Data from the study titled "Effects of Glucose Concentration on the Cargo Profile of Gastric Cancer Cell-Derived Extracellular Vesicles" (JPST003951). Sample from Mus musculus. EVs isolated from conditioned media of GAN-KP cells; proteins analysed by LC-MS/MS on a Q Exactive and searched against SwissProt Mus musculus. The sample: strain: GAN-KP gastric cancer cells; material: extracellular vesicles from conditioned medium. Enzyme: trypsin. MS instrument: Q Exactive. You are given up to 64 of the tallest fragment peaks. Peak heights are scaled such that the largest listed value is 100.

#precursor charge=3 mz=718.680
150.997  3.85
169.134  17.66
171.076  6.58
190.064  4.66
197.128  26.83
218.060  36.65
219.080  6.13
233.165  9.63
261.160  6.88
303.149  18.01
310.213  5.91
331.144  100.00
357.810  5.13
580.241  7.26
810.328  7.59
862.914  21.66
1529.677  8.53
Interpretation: C[Carbamidomethyl]GLVPVLAENYKTEGESC[Carbamidomethyl]K (confidence 90%)
Calculated mass: 2153.0133 Da; Cleavages seen: 5 of 18; Protein: Serotransferrin (TF, Q29443); Residues: 424-442; Observed mass: 2153.018 Da; Order not fixed by the main ion series: C1-G2, P5-K12, T13-E14, G15-K19
Ions assigned: internal VP-CO 169.134, a2 190.064, internal VP 197.128, b2 218.060, a3 303.149, internal LVP 310.213, b3 331.144, y5 580.241, y7 810.328, y15(2+) 862.914